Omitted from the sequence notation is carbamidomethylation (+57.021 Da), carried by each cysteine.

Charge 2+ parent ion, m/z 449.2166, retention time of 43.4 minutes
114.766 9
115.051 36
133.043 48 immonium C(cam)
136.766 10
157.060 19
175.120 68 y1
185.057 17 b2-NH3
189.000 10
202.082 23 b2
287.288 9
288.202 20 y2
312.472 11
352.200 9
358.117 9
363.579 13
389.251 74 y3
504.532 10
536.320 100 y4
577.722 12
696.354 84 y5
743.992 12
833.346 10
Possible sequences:
1. SNCFTIR | 0.99
Precursor error: +1.3 ppm
Peptide ends: one end was not made by the enzyme

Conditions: The study covers Homo sapiens and Mus musculus. The study develops an improved cisterna magna sampling method that yields larger volumes of blood-free cerebrospinal fluid from individual mice. Mouse CSF from wild-type mice at 3, 6 and 12 months, including repeated sampling of the same mice, was profiled by label-free proteomics and compared with human CSF from subjects without neurological disease. Experimental condition: material: cerebrospinal fluid. The proteins had been digested by trypsin. Instrument and fragmentation method: Q Exactive, HCD.